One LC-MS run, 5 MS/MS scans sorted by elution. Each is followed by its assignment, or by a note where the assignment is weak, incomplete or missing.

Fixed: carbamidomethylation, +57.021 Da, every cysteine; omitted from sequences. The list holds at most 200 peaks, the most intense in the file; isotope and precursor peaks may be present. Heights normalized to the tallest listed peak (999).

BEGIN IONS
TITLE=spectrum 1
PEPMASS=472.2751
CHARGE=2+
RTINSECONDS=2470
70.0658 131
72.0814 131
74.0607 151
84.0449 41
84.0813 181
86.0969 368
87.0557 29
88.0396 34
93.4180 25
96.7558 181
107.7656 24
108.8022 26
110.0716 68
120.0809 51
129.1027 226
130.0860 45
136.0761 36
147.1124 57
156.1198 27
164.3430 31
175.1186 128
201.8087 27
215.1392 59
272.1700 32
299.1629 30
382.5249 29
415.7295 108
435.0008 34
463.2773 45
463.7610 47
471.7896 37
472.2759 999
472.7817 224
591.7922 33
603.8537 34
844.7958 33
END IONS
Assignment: none found

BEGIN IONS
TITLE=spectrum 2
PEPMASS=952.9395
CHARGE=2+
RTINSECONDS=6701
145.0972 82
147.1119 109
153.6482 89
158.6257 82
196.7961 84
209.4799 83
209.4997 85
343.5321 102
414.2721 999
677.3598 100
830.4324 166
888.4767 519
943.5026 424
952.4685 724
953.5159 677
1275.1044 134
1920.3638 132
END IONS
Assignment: TASNSENEELEDTAPAVK
Chance of being right: 0.60
Peak labels: 145.10 a2 | 147.11 y1 | 414.27 y4 | 830.43 y8 | 943.50 y9

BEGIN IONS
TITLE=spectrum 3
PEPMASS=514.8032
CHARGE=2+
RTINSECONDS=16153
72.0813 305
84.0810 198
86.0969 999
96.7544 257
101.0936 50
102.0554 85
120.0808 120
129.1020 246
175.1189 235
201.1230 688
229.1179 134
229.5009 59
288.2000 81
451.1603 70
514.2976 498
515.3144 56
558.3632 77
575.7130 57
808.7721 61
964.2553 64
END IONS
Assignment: no peptide assigned

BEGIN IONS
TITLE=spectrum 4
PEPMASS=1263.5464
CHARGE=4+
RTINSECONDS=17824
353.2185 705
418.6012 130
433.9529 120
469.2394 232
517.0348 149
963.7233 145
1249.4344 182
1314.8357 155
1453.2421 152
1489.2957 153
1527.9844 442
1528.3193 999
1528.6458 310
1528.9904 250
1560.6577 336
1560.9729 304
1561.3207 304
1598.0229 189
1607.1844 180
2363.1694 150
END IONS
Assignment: unidentified

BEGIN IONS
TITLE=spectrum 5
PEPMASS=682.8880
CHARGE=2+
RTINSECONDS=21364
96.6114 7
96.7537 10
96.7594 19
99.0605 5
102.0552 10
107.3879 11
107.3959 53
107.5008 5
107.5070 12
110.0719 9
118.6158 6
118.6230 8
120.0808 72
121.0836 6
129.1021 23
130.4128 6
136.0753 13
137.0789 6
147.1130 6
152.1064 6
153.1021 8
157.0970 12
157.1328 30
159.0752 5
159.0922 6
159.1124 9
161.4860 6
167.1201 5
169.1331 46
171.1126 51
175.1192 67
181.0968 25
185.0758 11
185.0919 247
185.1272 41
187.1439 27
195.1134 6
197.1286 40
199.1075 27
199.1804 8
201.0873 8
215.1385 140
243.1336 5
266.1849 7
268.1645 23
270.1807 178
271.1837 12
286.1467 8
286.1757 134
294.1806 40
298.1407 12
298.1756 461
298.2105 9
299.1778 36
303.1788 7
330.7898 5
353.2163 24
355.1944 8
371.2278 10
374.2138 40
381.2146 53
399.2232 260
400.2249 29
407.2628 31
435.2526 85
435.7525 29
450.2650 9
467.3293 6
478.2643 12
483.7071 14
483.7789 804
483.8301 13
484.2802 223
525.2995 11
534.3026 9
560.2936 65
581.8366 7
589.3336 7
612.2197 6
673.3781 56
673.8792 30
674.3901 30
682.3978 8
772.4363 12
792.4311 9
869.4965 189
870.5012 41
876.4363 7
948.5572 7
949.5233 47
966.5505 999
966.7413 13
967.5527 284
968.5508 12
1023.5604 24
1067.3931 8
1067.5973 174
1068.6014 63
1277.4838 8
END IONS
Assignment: unassigned

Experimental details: The sample is from Trichoplax sp. H2. Peptides were produced with trypsin as the protease. How were the spectra acquired? On Q Exactive, using HCD.